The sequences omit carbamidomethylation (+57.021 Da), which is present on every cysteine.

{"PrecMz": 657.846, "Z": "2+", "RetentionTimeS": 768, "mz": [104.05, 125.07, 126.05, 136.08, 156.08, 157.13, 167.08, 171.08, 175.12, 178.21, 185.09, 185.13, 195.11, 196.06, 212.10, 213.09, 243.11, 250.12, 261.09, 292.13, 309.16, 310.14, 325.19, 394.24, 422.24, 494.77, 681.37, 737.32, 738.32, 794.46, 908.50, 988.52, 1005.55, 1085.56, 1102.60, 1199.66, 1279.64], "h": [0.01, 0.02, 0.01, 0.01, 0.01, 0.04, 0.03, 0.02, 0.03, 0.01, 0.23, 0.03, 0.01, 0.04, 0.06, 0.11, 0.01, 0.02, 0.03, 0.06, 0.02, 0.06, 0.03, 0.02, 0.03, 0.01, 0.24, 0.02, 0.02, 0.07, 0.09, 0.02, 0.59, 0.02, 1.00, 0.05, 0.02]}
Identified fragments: 175.12 -> y1 +R, 681.37 -> y5, 794.46 -> y6 +L, 908.50 -> y7 +N, 1005.55 -> y8 +P, 1102.60 -> y9 +P, 1199.66 -> y10 +P, 213.09 -> b2 +DP, 310.14 -> b3 +P, 988.52 -> y8-NH3, 494.77 -> y8-NH3++, 292.13 -> b3-H2O, 185.09 -> a2, 195.11 -> PP internal, 212.10 -> PN internal, 309.16 -> PPN internal, 325.19 -> PNL internal, 422.24 -> PPNL internal, 136.08 -> Y immonium
Candidate: DPPPNLPYFVR (high, 99%)
Mods: none; Intensity explained: 88%; Precursor neutral mass: 1313.677 Da

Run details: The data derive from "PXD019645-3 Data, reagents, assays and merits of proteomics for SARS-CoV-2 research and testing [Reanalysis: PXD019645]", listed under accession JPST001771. The proteins underwent trypsin digestion. Instrument: Orbitrap Fusion Lumos.